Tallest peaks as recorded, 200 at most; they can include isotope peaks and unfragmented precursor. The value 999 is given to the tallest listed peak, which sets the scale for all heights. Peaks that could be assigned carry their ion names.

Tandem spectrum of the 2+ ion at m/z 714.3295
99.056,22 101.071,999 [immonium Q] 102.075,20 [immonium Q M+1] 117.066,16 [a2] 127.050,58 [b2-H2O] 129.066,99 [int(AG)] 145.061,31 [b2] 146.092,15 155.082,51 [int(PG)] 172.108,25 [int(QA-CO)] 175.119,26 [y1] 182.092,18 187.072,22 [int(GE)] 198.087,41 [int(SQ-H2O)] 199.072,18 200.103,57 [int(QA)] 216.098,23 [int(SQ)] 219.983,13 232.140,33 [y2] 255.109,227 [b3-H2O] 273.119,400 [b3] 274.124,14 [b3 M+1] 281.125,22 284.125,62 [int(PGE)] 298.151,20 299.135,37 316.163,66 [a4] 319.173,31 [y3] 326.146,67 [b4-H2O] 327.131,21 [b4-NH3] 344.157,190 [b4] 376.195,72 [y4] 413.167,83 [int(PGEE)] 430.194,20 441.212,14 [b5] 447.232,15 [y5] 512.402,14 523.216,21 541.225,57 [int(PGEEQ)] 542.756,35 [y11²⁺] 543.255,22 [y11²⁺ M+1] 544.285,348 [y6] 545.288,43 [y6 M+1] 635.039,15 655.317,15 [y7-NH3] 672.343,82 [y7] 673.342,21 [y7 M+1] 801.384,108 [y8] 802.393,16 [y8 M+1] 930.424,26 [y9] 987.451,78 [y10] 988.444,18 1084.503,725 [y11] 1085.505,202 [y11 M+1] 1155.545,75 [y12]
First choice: GSQAPGEEQPAGSGR (confidence 0.99)
PTMs: none | Molecular formula: C56H90N20O24 | Monoisotopic mass: 1426.6437 Da | Matched intensity: 95% | Bond coverage: 13 of 14 | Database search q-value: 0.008 | From protein: Uncharacterized protein (CHLRE_13g584500v5, A8HUB6) | Location: 48-62 | Taxon: Chlamydomonas reinhardtii | Specificity: one end was not made by the enzyme | Stretches of unproven order: G1-S2

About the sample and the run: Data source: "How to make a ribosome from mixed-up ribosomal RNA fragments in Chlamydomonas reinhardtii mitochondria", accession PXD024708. The sample was obtained from Chlamydomonas reinhardtii. The sample was digested using trypsin. The instrument in this experiment was Q Exactive.